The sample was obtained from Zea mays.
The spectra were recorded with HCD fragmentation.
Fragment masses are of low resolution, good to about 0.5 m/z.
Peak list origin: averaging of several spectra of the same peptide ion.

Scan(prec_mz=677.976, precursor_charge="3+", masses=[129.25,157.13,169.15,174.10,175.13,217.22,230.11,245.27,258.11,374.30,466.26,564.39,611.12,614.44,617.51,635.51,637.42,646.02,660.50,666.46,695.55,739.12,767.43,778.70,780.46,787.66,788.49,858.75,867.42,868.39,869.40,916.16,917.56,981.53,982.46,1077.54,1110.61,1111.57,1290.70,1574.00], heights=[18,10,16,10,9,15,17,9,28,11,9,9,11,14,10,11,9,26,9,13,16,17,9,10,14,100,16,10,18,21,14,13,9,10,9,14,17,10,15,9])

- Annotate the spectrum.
  - y4, 466.26
- y6 +TV, 666.46
- y7 +N, 780.46
- y8 +H, 917.56
- y9 +C[+57.0215], 1077.54
- y11++ +GV, 617.51
- y12 +G, 1290.70
- y12++, 646.02
- y13++ +V, 695.55
- y14++ +S, 739.12
- y15 +P, 1574.00
- y15++, 787.66
- y16++ +C[+57.0215], 867.42
- y17++ +P, 916.16
- y17+++, 611.12
- b4++, 230.11
- y1-H2O, 157.13
- a2, 174.10

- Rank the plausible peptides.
  NSPC[+57.0215]PSVGGVC[+57.0215]HNTVGAYR
Reliability: confident
Competing matches: -

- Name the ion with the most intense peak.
  The ion observed at m/z 787.66 is y15++. It represents the last 15 residues (PSVGGVCHNTVGAYR), charge 2+.

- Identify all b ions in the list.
  b4.